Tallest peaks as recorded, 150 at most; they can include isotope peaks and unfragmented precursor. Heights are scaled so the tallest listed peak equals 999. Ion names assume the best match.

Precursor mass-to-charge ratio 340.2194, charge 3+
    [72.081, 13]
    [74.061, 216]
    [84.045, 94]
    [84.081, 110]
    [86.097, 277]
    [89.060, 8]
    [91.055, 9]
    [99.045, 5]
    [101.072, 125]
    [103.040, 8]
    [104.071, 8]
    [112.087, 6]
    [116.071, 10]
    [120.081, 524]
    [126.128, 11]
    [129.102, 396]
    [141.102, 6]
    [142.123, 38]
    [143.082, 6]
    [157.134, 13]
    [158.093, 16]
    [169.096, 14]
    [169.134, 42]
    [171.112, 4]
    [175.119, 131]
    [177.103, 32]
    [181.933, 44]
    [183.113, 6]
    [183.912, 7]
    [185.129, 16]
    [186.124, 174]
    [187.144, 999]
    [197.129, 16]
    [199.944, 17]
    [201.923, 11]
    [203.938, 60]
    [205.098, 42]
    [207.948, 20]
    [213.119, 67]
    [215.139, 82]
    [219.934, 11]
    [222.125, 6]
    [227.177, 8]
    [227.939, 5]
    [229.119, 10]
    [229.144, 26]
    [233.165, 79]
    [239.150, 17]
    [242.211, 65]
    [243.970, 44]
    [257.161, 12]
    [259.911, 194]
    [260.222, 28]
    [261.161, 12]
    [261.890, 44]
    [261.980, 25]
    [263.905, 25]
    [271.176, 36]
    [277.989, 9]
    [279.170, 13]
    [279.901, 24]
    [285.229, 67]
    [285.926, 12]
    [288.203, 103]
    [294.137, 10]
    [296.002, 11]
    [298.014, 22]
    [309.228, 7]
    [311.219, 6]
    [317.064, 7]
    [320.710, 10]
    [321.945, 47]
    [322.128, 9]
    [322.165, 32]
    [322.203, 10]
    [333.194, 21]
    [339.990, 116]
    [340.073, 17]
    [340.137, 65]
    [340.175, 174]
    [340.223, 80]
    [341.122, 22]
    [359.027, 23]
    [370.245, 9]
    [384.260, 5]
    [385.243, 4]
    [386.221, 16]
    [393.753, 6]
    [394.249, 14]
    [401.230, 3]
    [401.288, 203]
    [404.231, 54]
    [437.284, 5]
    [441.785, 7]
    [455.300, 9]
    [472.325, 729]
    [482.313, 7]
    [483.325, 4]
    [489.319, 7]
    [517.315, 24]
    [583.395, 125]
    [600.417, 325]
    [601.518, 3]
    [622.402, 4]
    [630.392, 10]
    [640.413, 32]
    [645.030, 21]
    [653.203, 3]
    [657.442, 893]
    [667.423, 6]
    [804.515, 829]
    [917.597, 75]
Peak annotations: y1 +R at 175.119, y2 +L at 288.203, y3 +I at 401.288, y4 +A at 472.325, y5 +K at 600.417, y6 +G at 657.442, y7 +F at 804.515, y8 +L at 917.597, b2 +TL at 215.139, y1-NH3 at 158.093, y2-NH3 at 271.176, y3-NH3 at 384.260, y4-NH3 at 455.300, y5-NH3 at 583.395, y6-NH3 at 640.413, y6-NH3 2+ at 320.710, y7-NH3 2+ at 394.249, b2-H2O at 197.129, a1 at 74.061, a2 at 187.144, internal AI-CO at 157.134, internal FG-CO at 177.103, internal AI at 185.129, internal GK at 186.124, internal FG at 205.098, internal IL at 227.177, internal LF-CO at 233.165, internal GKA at 257.161, internal LF at 261.161, internal FGK at 333.194, internal GKAI at 370.245, internal FGKA at 404.231, imm(K-NH3) at 84.081, imm(L/I) at 86.097, imm(R-NH3) at 112.087, imm(F) at 120.081
Proposed peptide: TLFGKAILR (firm, 99%)
Molecular formula: C48H83N13O11; Mass error: +2.8 ppm; Cleavages seen: 8 of 8; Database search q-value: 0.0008; Residues the ladder does not order: none

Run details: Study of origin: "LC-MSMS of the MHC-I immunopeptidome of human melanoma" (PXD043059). Sample species: Homo sapiens. The sample: extract: MHC class I immunoprecipitated peptides. The peptides went into the measurement without being digested by a protease. Run on orbitrap.